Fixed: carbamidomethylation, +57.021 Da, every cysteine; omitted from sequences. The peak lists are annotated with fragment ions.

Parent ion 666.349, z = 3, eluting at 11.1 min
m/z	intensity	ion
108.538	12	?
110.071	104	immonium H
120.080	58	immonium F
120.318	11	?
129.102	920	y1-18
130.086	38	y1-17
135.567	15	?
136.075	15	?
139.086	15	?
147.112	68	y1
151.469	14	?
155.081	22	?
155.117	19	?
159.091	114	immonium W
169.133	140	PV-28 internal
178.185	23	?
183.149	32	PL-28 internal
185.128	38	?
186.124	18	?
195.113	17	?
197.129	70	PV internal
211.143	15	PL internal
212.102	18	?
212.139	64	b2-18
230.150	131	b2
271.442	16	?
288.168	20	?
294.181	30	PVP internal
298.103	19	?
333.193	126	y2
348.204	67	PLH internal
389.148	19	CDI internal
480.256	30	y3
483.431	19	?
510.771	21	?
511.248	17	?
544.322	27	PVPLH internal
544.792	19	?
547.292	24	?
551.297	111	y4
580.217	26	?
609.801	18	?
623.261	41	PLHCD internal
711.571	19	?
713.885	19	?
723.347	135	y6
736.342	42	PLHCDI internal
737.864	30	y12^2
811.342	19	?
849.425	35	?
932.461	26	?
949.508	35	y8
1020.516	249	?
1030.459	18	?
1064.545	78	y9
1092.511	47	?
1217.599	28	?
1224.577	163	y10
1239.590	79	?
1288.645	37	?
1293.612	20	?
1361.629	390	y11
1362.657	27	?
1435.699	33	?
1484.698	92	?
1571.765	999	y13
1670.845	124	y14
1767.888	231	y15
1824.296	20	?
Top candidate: TKPVPLHCDIIGDAFWK, very high, 99%
Chemical formula: C93H141N23O24S

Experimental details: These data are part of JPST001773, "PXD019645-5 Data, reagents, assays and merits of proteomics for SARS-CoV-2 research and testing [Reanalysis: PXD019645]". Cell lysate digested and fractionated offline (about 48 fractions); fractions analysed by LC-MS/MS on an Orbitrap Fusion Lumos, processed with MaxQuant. Proteolysis: trypsin. Data were collected on Orbitrap Fusion Lumos.